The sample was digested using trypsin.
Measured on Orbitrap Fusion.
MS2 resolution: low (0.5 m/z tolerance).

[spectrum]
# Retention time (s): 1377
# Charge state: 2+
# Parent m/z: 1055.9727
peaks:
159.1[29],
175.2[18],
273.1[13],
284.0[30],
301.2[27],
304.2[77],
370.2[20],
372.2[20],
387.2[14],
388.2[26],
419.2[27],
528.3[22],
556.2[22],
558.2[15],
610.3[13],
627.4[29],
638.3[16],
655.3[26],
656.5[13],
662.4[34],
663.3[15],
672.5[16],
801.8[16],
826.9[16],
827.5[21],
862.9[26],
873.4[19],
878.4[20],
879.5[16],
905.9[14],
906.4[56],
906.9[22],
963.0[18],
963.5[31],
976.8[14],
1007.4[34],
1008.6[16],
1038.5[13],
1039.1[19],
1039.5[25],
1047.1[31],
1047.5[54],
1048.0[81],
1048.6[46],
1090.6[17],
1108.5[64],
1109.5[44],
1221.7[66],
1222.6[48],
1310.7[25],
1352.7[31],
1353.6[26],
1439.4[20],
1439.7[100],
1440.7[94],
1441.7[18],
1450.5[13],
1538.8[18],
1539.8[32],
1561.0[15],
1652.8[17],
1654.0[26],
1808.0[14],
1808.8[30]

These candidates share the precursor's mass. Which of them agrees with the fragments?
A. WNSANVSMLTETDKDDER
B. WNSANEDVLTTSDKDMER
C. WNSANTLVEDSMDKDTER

A fits best. Match counts for b and y ions: 20 for A, 11 for B and 12 for C.

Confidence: very high, 99%
Annotated peaks:
mz,ion
175.2,y1
273.1,a2
301.2,b2
304.2,y2
370.2,b3-H2O
388.2,b3
419.2,y3
556.2,b5-NH3
655.3,b6-NH3
662.4,y5
663.3,y5 13C
672.5,b6
826.9,y14^2
873.4,b8-NH3
878.4,y7
905.9,y16^2
963.0,y17^2
1007.4,y8
1008.6,y8 13C
1047.1,p-H2O^2
1090.6,y9-H2O
1108.5,y9
1109.5,y9 13C
1221.7,y10
1222.6,y10 13C
1352.7,y11
1353.6,y11 13C
1439.7,y12
1440.7,y12 13C
1538.8,y13
1652.8,y14